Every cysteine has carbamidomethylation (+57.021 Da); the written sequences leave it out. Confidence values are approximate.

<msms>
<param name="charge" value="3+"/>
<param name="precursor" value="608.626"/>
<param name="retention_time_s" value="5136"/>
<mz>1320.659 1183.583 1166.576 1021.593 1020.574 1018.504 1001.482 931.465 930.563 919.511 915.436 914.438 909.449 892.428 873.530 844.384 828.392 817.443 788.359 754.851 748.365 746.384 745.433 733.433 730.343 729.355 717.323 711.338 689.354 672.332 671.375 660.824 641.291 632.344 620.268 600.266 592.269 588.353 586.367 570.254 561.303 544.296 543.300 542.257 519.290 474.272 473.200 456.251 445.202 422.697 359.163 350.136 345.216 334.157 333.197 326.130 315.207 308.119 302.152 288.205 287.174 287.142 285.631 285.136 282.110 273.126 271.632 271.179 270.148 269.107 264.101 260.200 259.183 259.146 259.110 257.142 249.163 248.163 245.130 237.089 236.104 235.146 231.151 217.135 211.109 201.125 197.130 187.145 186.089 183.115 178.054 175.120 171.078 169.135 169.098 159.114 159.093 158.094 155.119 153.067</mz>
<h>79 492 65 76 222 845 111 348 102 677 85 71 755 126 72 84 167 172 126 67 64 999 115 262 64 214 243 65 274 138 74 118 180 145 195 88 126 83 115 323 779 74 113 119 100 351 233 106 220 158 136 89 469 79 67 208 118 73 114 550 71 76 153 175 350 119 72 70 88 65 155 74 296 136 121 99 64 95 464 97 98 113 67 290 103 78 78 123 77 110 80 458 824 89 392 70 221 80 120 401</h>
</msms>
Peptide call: no reliable match

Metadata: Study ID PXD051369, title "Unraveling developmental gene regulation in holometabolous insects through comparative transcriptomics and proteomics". The sample analysed here came from Bombyx mori. Sample conditions: material: whole animal; time: egg, freshly laid (white); stage: egg. The proteins underwent trypsin digestion. Run on Orbitrap Exploris 480, fragmented with HCD.